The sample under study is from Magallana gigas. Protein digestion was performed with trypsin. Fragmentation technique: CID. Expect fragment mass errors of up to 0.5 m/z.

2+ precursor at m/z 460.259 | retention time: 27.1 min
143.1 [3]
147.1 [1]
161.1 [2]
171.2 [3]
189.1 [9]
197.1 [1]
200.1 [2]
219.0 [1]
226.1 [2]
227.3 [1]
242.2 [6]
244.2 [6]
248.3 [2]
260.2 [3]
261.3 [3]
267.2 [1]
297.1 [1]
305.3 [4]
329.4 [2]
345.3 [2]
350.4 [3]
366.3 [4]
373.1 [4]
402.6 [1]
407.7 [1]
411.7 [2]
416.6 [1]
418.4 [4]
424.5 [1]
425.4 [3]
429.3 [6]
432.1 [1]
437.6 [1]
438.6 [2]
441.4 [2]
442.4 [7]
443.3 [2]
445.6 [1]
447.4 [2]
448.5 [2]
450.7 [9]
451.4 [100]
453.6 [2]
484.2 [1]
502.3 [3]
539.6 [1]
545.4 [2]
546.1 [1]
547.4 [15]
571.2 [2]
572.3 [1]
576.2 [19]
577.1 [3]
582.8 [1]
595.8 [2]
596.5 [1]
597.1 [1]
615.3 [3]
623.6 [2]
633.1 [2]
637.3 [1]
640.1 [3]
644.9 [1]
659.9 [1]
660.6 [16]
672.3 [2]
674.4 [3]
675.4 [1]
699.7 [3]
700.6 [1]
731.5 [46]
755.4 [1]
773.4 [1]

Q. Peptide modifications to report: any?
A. None to report.

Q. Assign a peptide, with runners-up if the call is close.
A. STALELGTK (secure, 99%)

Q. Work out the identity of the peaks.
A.
451.4,parent-H2O++
731.5,y(7)
660.6,y(6)
547.4,y(5)
189.1,b(2)
242.2,b(3)-H2O
305.3,y(3)
418.4,y(4)
615.3,b(6)
502.3,b(5)
171.2,b(2)-H2O
260.2,b(3)
161.1,a(2)
672.3,b(7)

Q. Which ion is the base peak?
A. The ion parent-H2O++ accounts for m/z 451.4: the whole peptide after loss of water.

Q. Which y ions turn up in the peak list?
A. y3, y4, y5, y6 and y7.

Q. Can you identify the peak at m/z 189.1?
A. The peak at m/z 189.1 comes from b(2), that is, the first 2 residues (ST), charge 1+.